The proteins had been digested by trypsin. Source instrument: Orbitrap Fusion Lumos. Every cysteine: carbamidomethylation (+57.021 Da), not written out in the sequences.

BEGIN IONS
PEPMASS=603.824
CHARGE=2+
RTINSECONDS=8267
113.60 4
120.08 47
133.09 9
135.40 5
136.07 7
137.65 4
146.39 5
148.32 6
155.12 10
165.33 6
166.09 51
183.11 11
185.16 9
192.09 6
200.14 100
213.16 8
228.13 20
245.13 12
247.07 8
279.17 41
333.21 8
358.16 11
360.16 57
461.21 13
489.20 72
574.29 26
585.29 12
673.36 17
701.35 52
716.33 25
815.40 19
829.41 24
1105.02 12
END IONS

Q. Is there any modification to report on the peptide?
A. No, there is none to report.

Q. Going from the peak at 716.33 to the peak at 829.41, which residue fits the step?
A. A difference of 113.08 is observed; it matches leucine or isoleucine (L/I), residue mass 113.08.

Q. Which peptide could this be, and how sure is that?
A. NIPFDELVLF
Probability: 99%
Not ruled out: none found

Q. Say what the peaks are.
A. y_1 166.09 | y_2 279.17 | b_2 228.13 | b_6 716.33 | b_7 829.41 | a_2 200.14 | internal-LV-28 185.16 | internal-LV 213.16 | internal-PF 245.13 | internal-DEL 358.16 | internal-PFD 360.16 | internal-PFDE 489.20 | internal-PFDELV 701.35 | immonium F 120.08

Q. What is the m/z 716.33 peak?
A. Assignment for m/z 716.33: b_6, i.e. the first 6 residues (NIPFDE), charge 1+.

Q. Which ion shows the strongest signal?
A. m/z 200.14 corresponds to a_2, i.e. the first 2 residues (NI), charge 1+, minus CO.